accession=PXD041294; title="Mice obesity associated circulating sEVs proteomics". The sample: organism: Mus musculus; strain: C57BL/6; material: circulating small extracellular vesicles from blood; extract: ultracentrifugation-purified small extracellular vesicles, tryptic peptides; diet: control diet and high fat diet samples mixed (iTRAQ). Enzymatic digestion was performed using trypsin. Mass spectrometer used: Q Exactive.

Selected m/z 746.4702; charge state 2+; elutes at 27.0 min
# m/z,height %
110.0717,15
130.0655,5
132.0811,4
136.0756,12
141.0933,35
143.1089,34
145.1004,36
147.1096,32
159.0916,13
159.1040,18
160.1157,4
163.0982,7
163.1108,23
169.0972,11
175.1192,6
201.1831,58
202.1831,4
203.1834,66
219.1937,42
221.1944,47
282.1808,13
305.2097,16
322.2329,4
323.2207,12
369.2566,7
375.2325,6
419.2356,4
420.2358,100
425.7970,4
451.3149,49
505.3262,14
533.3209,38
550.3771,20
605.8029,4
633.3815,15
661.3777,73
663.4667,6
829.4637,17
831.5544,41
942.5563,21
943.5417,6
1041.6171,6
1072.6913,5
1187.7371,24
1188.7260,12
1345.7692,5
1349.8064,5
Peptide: [iTRAQ8plex]-N[Deamidated]LQPAIVK[iTRAQ8plex]
ID confidence: secure, 99%
Modifications: an iTRAQ 8-plex tag on the N-terminus, deamidation on N1 and an iTRAQ 8-plex tag on K8; Formula: C54[13C]14H118N16[15N]2O18; Error: -1.6 ppm; Share of listed intensity explained: 45%; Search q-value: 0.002
Fragment ions: 169.10 (internal PA), 282.18 (internal PAI), 305.21 (tag ion), 420.24 (b(1)), 451.31 (y(1)), 505.33 (a(2)), 533.32 (b(2)), 550.38 (y(2)), 633.38 (a(3)), 661.38 (b(3)), 663.47 (y(3)), 829.46 (b(5)), 831.55 (y(5)), 942.56 (b(6)), 1041.62 (b(7)), 1072.69 (y(7))